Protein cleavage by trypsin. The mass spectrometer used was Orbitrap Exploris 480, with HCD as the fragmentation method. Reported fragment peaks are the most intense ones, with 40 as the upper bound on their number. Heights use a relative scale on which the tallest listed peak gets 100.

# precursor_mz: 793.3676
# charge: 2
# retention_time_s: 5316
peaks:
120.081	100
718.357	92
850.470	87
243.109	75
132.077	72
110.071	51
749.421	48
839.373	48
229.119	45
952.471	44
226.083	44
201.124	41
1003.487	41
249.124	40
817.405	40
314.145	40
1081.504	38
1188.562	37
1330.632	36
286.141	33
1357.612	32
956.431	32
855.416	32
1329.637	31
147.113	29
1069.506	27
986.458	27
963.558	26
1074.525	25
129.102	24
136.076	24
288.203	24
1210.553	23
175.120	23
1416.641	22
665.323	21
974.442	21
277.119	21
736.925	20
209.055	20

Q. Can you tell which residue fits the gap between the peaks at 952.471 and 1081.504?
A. Gap: 129.033 | Match: glutamate (E) | Residue mass: 129.043

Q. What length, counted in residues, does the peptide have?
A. It has 13 residues.

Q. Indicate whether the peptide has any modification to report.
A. None to report.

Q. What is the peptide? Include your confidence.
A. {"VEFEELCADLFDR": "99%"}

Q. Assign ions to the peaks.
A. 175.120 [y1], 665.323 [y5], 839.373 [y7], 952.471 [y8], 1081.504 [y9], 1210.553 [y10], 1357.612 [y11], 229.119 [b2], 718.357 [y6-H2O], 201.124 [a2], 120.081 [immonium F]